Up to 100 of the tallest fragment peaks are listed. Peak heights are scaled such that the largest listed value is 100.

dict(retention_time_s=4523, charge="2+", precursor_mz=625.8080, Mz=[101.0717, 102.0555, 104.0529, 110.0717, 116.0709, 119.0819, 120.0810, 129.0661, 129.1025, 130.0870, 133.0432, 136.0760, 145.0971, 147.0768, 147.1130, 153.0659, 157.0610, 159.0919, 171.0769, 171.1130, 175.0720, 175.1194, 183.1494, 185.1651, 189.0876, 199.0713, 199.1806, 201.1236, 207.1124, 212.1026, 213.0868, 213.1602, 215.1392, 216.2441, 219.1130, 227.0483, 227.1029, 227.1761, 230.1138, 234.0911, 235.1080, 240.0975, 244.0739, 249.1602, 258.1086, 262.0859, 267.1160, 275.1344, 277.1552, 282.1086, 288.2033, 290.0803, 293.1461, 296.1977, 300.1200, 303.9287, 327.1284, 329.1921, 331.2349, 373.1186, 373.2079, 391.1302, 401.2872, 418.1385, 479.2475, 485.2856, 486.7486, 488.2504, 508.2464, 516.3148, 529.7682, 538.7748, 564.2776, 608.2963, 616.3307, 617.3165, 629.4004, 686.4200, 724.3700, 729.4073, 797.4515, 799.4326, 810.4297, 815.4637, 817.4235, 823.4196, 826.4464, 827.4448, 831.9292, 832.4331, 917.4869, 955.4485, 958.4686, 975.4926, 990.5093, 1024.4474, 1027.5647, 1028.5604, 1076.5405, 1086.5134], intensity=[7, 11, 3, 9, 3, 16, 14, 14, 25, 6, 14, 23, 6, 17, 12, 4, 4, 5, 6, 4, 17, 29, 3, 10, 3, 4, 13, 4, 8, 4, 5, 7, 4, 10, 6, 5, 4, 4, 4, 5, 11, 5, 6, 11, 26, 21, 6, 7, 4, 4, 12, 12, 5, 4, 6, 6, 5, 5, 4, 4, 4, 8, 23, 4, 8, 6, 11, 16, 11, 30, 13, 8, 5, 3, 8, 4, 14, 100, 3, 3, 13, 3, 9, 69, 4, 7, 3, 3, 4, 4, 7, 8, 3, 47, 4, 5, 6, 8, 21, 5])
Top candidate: SSTC[+57.0215]EGLDLLR (99%)
Mods: carbamidomethylation on C4
Chemical formula: C50H87N15O20S
Monoisotopic mass: 1249.5973 Da
Mass error: +3.4 ppm
Share of listed intensity explained: 57%
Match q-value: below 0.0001
From protein: Guanylyl cyclase C (Gucy2c, Q3UWA6)
Observed mass: 1249.601 Da
Order taken from the database: none
Ion assignments: 102.0555 (E immonium), 133.0432 (C(cam) immonium), 147.0768 (a2), 157.0610 (b2-H2O), 171.0769 (internal-ST-H2O), 171.1130 (internal-GL), 175.0720 (b2), 175.1194 (y1), 189.0876 (internal-ST), 199.1806 (internal-LL-CO), 227.1761 (internal-LL), 234.0911 (internal-TC[+57.0215]-CO), 244.0739 (internal-TC[+57.0215]-H2O), 258.1086 (b3-H2O), 262.0859 (internal-TC[+57.0215]), 288.2033 (y2), 290.0803 (internal-C[+57.0215]E), 373.1186 (internal-TC[+57.0215]E-H2O), 391.1302 (internal-TC[+57.0215]E), 401.2872 (y3), 418.1385 (b4-H2O), 479.2475 (y8-H2O 2+), 488.2504 (y8 2+), 516.3148 (y4), 529.7682 (y9-H2O 2+), 538.7748 (y9 2+), 629.4004 (y5), 686.4200 (y6), 797.4515 (y7-H2O), 815.4637 (y7), 958.4686 (y8-NH3), 975.4926 (y8), 1076.5405 (y9)
Looks chimeric with: AYVSTLMGVPGR (2+), giving 235.1080 (b2), 329.1921 (y3), 485.2856 (y5), 729.4073 (y7), 917.4869 (y9)

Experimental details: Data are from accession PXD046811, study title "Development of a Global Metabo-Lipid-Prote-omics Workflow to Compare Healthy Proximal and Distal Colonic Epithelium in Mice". The biological material was derived from Mus musculus. Experimental condition: genotype: wild type; health: healthy. The proteins were cleaved with trypsin. Run on Q Exactive HF-X, fragmented with HCD.